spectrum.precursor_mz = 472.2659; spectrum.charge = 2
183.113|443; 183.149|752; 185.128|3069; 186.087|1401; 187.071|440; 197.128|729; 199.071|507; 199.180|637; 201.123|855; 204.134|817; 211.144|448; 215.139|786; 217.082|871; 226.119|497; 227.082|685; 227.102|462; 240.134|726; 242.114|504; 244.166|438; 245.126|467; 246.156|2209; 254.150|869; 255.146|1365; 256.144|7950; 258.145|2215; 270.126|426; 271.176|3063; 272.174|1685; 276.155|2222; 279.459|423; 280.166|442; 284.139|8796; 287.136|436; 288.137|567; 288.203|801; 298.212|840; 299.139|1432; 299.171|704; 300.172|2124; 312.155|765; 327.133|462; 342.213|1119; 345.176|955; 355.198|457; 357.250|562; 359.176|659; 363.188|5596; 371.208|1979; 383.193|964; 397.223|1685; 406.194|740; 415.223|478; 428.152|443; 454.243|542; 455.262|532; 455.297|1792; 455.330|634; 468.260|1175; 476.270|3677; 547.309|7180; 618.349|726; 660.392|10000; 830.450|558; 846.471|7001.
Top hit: PWIALSEK [confident]
Formula: C45H70N10O12
Calculated monoisotopic mass: 942.5175 Da
Bond coverage: 6 of 7
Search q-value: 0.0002
Protein match: 30S ribosomal protein S1 (rpsA, Q8KFN4)
Protein positions: 344-351
Protein's organism: Chlorobaculum tepidum
Neutral mass: 942.517 Da
Order taken from the database: E7-K8
Matched peaks: int. LS-H2O (183.113); int. IA (185.128); int. SE-H2O (199.071); int. LS (201.123); int. SE (217.082); a2 (256.144); y2-H2O (258.145); int. WI-CO (272.174); y2 (276.155); b2 (284.139); int. IAL (298.212); int. WI (300.172); y3-H2O (345.176); y3 (363.188); int. WIA (371.208); b3 (397.223); y7-NH3 2+ (415.223); b4 (468.260); y4 (476.270); y5 (547.309); y6 (660.392); y7 (846.471)

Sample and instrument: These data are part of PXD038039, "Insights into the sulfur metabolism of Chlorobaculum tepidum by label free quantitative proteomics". Sample: Chlorobaculum tepidum TLS. Conditions of this sample: material: whole cell lysate; time: 40 hours post incubation. Digested with trypsin. Fragment ions were generated by HCD.